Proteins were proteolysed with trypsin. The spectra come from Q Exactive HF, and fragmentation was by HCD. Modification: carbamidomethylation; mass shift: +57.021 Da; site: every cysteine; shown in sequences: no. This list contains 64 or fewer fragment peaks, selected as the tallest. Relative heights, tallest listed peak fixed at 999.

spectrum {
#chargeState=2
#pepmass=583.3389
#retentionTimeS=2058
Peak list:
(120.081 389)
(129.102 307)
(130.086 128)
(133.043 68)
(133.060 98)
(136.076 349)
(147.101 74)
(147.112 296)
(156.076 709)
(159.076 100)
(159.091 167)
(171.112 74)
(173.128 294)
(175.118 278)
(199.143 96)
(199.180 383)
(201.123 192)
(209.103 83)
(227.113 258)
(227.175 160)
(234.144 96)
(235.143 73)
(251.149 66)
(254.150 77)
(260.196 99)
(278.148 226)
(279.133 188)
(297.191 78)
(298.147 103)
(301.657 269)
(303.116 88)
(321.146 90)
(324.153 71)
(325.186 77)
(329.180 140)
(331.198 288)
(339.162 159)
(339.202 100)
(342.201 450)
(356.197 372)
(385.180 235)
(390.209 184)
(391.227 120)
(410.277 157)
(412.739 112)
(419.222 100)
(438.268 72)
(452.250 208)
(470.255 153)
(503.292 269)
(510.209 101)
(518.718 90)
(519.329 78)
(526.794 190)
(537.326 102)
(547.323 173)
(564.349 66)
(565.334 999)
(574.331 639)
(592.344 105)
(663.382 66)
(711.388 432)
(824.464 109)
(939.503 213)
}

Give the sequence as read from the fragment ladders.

The precursor's neutral mass is 1164.663 Da, given m/z 583.3389 and charge 2+.

Stepping through the y ions from the C-terminus, beginning from water plus a proton (19.018):
y1 175.118: +156.100 = R
y 390.209: +215.091 = a gap, perhaps N + T, or Q + S
y 503.292: +113.083 = L/I
y 574.331: +71.039 = A
y 711.388: +137.057 = H
y 824.464: +113.076 = L/I
y 939.503: +115.039 = D
Intact peptide (MH+) less the final y ion: 226.17 = maybe L/I + L/I

b series, read from the N-terminus, beginning at a proton (1.007):
b2 227.175: +226.168 = maybe L/I + L/I
b3 342.201: +115.026 = D
b5 592.344: +250.143 = a gap, perhaps H + L/I
b6 663.382: +71.038 = A

Combined: {226.168}DLHAL{215.091}R. These steps give only the mass of each gap. L = Leu or Ile.

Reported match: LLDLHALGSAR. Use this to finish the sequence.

226.168 Da is LL, whose residues add up to 226.168.
215.091 Da is GSA, whose residues add up to 215.091.
Its calculated mass is 1164.662 Da, and the precursor gives 1164.663.

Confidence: near certain, 99%
Fragment ions:
| m/z | ion |
|---|---|
| 175.12 | y1 |
| 199.18 | a2 |
| 227.18 | b2 |
| 329.18 | int. ALGS |
| 342.20 | b3 |
| 356.20 | y7(2+) |
| 390.21 | y4 |
| 412.74 | y8(2+) |
| 470.26 | y9(2+) |
| 503.29 | y5 |
| 526.79 | y10(2+) |
| 564.35 | a5 |
| 574.33 | y6 |
| 592.34 | b5 |
| 663.38 | b6 |
| 711.39 | y7 |
| 824.46 | y8 |
| 939.50 | y9 |